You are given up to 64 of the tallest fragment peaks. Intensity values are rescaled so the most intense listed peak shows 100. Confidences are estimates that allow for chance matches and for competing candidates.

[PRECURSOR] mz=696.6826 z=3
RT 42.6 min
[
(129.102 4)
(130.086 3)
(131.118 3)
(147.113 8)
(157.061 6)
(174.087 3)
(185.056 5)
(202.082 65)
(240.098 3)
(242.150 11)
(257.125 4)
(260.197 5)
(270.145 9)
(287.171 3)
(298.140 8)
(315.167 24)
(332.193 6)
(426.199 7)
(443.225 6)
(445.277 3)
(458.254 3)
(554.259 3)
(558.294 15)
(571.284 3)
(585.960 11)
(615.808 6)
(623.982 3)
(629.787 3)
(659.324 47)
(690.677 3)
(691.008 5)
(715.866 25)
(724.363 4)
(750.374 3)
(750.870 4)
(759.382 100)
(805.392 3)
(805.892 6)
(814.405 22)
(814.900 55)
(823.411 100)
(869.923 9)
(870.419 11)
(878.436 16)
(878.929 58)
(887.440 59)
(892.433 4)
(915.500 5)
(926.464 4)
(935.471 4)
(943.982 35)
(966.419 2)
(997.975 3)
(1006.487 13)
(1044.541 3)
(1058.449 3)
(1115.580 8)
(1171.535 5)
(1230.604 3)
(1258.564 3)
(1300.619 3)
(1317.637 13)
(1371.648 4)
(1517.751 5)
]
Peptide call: SNLQQSISDAEQRGENALK 99%
Modified residues: none; Molecular formula: C84H142N28O34; Calculated monoisotopic mass: 2087.0243 Da; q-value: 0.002; Protein match: Keratin, type II cytoskeletal 1 (KRT1, P04264); Specificity: one end was not made by the enzyme; Residues whose order the peaks leave open: S1-N2, Q12-E15, N16-A17
Peak assignments: [(129.10, "y1-H2O"), (130.09, "y1-NH3"), (147.11, "y1"), (174.09, "a2"), (185.06, "b2-NH3"), (202.08, "b2"), (242.15, "LQ internal"), (257.13, "QQ internal"), (260.20, "y2"), (287.17, "a3"), (298.14, "b3-NH3"), (315.17, "b3"), (426.20, "b4-NH3"), (443.23, "b4"), (445.28, "y4"), (458.25, "y8 2+"), (554.26, "b5-NH3"), (558.29, "y10 2+"), (571.28, "b5"), (615.81, "y11 2+"), (659.32, "y12 2+"), (690.68, "precursor-H2O 3+"), (691.01, "precursor-NH3 3+"), (715.87, "y13 2+"), (750.37, "y14-H2O 2+"), (750.87, "y14-NH3 2+"), (759.38, "y14 2+"), (814.41, "y15-H2O 2+"), (814.90, "y15-NH3 2+"), (823.41, "y15 2+"), (878.44, "y16-H2O 2+"), (878.93, "y16-NH3 2+"), (887.44, "y16 2+"), (915.50, "y8"), (935.47, "y17-NH3 2+"), (943.98, "y17 2+"), (1044.54, "y9"), (1115.58, "y10"), (1230.60, "y11"), (1300.62, "y12-NH3"), (1317.64, "y12"), (1517.75, "y14")]

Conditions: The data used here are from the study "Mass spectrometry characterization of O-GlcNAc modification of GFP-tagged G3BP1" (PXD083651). The study's record names Homo sapiens and Rattus norvegicus. Sample conditions: strain: H9c2; material: cardiomyoblast cells, GFP-Trap eluate gel band; genotype: overexpression of human EGFP-G3BP1 (adenovirus); dose: MOI 50; time: 24 h after transduction; medium: DMEM with 10% fetal bovine serum; extract: GFP-Trap pull-down, in-gel trypsin digest; fraction: gel bands a-b (~79 kDa doublet). Protease used: trypsin. These are HCD spectra acquired on Orbitrap Fusion Lumos.